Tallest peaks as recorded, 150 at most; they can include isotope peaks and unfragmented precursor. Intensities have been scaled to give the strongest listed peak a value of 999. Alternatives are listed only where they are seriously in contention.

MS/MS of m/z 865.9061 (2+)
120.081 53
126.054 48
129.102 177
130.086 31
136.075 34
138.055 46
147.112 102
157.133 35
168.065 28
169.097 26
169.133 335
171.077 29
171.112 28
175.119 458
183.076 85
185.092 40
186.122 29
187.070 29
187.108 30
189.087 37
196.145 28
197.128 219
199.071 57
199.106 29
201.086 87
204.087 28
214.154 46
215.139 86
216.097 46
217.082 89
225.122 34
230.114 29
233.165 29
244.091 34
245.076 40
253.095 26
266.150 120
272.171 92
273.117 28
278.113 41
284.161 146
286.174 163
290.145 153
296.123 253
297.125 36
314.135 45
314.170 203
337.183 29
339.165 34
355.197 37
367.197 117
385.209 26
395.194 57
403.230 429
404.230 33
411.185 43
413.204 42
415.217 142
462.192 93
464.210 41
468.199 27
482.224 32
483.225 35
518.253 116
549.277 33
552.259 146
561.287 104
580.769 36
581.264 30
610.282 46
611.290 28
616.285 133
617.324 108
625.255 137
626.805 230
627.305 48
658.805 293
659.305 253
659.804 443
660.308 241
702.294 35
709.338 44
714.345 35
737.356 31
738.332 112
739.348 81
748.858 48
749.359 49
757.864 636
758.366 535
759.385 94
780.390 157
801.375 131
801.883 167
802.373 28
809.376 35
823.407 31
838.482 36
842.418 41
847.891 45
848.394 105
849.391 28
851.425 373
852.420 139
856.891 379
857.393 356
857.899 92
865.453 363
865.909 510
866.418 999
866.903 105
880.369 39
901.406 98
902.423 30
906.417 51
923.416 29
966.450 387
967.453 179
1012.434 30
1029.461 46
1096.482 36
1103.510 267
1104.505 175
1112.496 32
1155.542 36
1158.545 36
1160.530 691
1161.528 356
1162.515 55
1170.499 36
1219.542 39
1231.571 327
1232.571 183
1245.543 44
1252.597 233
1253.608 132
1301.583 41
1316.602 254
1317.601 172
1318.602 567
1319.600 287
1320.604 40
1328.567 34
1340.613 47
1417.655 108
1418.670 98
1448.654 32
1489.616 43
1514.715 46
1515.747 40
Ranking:
- ESPVSAGHDAYVDLDR [confident, 99%]
Modified residues: none | Elemental formula: C73H111N21O28 | Precursor error: +4.0 ppm | Intensity explained: 59% | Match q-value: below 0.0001 | From protein: Protein Hook homolog 3 (Hook3, Q8BUK6) | Residues: 161-176 | Measured neutral mass: 1729.798 Da
Peak assignments: imm Y (136.075) | int VS-H2O (169.097) | int PV-CO (169.133) | y1 (175.119) | int SP (185.092) | int DA (187.070) | int VS (187.108) | a2 (189.087) | int PV (197.128) | b2-H2O (199.071) | int SAG (216.097) | b2 (217.082) | int HD (253.095) | int SPV-H2O (266.150) | y2-NH3 (273.117) | int SPV (284.161) | y2 (290.145) | b3-H2O (296.123) | b3-H2O iso1 (297.125) | b3 (314.135) | int PVSA (355.197) | a4 (385.209) | b4-H2O (395.194) | y3 (403.230) | y3 iso1 (404.230) | b4 (413.204) | b5-H2O (482.224) | y4 (518.253) | int PVSAGH (549.277) | y9^2+ (552.259) | y10^2+ (580.769) | b7-H2O (610.282) | b7-H2O iso1 (611.290) | y11^2+ (616.285) | y5 (617.324) | y12^2+ (659.804) | y12^2+ iso1 (660.308) | y13^2+ (709.338) | y14-H2O^2+ (748.858) | y14-NH3^2+ (749.359) | y14^2+ (757.864) | y14^2+ iso1 (758.366) | y6 (780.390) | y15^2+ (801.375) | y15^2+ iso1 (801.883) | y7 (851.425) | precursor-H2O^2+ (856.891) | precursor-H2O^2+ iso1 (857.393) | precursor-H2O^2+ iso2 (857.899) | b9 (880.369) | y8 (966.450) | y8 iso1 (967.453) | y9 (1103.510) | y9 iso1 (1104.505) | y10 (1160.530) | y10 iso1 (1161.528) | y11 (1231.571) | y11 iso1 (1232.571) | y12-NH3 (1301.583) | y12 (1318.602) | y12 iso1 (1319.600) | y12 iso2 (1320.604) | b13 (1328.567) | y13 (1417.655) | y13 iso1 (1418.670) | y14 (1514.715)

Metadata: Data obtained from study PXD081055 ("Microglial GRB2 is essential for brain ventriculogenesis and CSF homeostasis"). The sample originates from Mus musculus. Experimental condition: material: whole brain; genotype: microglia-specific Grb2 knockout (Cx3cr1-Cre Grb2 fl/fl); health: hydrocephalus. Enzymatic digestion was performed using trypsin. Instrument: Q Exactive Plus, HCD.